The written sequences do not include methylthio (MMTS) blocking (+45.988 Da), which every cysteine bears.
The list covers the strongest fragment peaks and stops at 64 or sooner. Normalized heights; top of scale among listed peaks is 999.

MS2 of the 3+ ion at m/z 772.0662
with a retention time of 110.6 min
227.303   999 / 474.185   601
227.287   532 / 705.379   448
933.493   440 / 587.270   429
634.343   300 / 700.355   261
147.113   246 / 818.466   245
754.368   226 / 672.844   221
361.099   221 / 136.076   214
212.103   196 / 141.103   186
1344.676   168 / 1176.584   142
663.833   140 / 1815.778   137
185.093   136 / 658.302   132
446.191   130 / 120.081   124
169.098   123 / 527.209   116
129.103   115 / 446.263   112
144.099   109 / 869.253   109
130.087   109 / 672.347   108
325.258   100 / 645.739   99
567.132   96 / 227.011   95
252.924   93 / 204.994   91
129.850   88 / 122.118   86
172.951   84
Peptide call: PNCIILAISPANQDLATSDAIK (0.50); else PNCIILAISPANQDIATSDAIK (0.50)
Measured neutral mass: 2313.177 Da
Identified fragments (first sequence): 147.113 = y1 | 446.263 = y4 | 634.343 = y6 | 705.379 = y7 | 818.466 = y8 | 933.493 = y9 | 672.347 = y13++ | 212.103 = b2 | 361.099 = b3 | 474.185 = b4 | 587.270 = b5 | 700.355 = b6 | 129.103 = y1-H2O | 130.087 = y1-NH3 | 663.833 = y13-NH3++ | 754.368 = b7-NH3 | 446.191 = a4 | 141.103 = PA-CO internal | 169.098 = PA internal | 185.093 = SP internal

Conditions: Species sampled: Arabidopsis thaliana. Recorded for this sample: strain: Col-0; material: seedlings, 7-day-old; extract: streptavidin pull-down of biotinylated proteins, on-bead trypsin digest. Proteins were digested with trypsin. Setup: Orbitrap Exploris 480, HCD.